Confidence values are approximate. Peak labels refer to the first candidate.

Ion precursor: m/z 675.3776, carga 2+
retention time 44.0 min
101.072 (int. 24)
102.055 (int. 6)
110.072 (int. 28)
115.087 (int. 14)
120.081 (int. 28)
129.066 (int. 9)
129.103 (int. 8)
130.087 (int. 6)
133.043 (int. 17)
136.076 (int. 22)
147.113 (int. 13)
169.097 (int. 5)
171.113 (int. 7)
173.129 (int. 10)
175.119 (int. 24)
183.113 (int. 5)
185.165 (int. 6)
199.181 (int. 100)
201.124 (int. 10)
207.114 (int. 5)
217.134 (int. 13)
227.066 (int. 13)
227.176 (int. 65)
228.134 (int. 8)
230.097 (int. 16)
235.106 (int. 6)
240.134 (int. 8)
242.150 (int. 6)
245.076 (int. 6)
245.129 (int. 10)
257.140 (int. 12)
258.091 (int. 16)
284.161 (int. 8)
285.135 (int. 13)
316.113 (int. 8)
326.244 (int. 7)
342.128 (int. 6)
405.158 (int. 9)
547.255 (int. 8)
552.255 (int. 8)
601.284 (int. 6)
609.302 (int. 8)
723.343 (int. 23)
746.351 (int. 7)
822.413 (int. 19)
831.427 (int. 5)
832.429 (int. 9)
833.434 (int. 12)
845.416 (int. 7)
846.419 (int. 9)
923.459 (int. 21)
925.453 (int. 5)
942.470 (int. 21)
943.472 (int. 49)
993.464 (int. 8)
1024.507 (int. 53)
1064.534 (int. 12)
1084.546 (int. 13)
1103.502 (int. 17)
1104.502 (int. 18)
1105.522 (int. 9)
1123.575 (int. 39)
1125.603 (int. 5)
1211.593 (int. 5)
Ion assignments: y1 175.119 | y5 609.302 | y6 723.343 | y7 822.413 | y8 923.459 | y9 1024.507 | y10 1123.575 | b2 227.176 | b3 326.244 | a2 199.181 | E immonium 102.055 | F immonium 120.081
ID: LIVTTVNSFAER (very high)
Calculated monoisotopic mass: 1348.7351 Da
Explained intensity: 40%
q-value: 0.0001
Observed mass: 1348.741 Da

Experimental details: Peptides were produced with trypsin as the protease. Which fragmentation method? HCD.